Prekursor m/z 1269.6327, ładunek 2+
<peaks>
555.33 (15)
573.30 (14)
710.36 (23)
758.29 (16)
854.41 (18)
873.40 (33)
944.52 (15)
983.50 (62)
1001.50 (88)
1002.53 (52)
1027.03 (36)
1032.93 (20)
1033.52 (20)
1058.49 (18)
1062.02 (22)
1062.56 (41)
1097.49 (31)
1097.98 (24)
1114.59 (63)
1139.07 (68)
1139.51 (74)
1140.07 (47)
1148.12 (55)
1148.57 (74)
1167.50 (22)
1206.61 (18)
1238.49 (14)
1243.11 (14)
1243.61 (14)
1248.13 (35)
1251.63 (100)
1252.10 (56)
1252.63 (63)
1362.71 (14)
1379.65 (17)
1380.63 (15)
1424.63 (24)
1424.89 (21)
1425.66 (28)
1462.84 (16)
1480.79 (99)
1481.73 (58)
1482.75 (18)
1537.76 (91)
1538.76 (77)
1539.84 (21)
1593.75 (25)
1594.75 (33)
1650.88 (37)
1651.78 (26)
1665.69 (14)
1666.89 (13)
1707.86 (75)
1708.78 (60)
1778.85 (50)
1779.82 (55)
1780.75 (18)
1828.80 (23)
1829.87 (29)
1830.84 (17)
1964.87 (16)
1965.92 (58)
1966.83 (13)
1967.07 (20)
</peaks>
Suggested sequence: STQVASGEAGGITQHIGAYHVETPK, probability 0.99
Modified residues: none | Formula: C109H172N32O38 | Precursor error: -0.1 ppm | Intensity explained: 62% | Measured neutral mass: 2537.251 Da | Residues whose order the peaks leave open: S1-V4, A5-S6, G7-E8, V21-T23, P24-K25
Labelled peaks:
m/z 555.33: y5-H2O
m/z 573.30: y5
m/z 710.36: y6
m/z 854.41: y16^2
m/z 873.40: y7
m/z 944.52: y8
m/z 1001.50: y9
m/z 1002.53: y9 M+1
m/z 1058.49: b12
m/z 1062.02: y21^2
m/z 1114.59: y10
m/z 1148.12: b23^2
m/z 1251.63: y11
m/z 1362.71: y12-NH3
m/z 1379.65: y12
m/z 1380.63: y12 M+1
m/z 1424.63: b15
m/z 1462.84: y13-H2O
m/z 1480.79: y13
m/z 1481.73: y13 M+1
m/z 1537.76: b16
m/z 1538.76: b16 M+1
m/z 1593.75: y14
m/z 1594.75: b17
m/z 1650.88: y15
m/z 1651.78: y15 M+1
m/z 1665.69: b18
m/z 1666.89: b18 M+1
m/z 1707.86: y16
m/z 1708.78: y16 M+1
m/z 1778.85: y17
m/z 1779.82: y17 M+1
m/z 1828.80: b19
m/z 1829.87: b19 M+1
m/z 1964.87: y19
m/z 1965.92: b20
m/z 1966.83: b20 M+1

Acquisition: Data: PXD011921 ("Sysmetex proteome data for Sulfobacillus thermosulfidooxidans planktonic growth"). The sample: organism: Sulfobacillus thermosulfidooxidans; strain: DSM 9293; genome: GCF_900176145.1; material: planktonic cells. Protein cleavage by trypsin. Tandem mass spectra were obtained on LTQ Orbitrap Elite. The fragment scans are low resolution (about ±0.5 m/z).